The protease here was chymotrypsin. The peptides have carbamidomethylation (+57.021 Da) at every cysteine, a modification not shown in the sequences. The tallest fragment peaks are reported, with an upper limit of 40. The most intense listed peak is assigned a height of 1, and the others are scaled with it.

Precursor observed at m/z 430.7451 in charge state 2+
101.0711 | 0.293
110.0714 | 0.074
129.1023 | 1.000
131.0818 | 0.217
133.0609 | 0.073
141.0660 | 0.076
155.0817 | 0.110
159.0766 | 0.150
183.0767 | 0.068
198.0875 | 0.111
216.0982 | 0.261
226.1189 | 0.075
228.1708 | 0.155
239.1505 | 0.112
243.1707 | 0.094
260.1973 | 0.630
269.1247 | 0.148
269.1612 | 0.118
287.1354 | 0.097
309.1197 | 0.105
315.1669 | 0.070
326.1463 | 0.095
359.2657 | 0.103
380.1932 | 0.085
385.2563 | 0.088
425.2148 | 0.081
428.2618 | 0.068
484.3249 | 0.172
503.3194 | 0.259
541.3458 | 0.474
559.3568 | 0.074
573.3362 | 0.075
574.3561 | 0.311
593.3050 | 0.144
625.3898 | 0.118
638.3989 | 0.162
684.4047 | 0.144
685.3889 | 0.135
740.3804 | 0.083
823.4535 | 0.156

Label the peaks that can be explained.
imm(Q) (101.07), a2 (131.08), b2-H2O (141.07), b2 (159.08), AGS-H2O internal (198.09), AGS internal (216.10), y2-NH3 (243.17), y2 (260.20), b3-H2O (269.12), b3 (287.14), AGSV internal (315.17), y3 (359.27), y5 (503.32), y6 (574.36), y7-H2O (684.40), y7-NH3 (685.39)

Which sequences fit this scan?
ASQAGSVKL
Assignment confidence: very high, 99%
Close rivals: none

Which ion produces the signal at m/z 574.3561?
The peak at m/z 574.3561 is the ion y6, which here means the last 6 residues (AGSVKL), charge 1+.

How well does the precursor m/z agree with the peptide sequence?
The theoretical m/z is 430.7454, which gives an error of -0.8 ppm.

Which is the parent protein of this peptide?
Aminomethyltransferase (gcst-1, Q22968), residues 243 to 251.

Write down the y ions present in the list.
y2, y3, y5 and y6.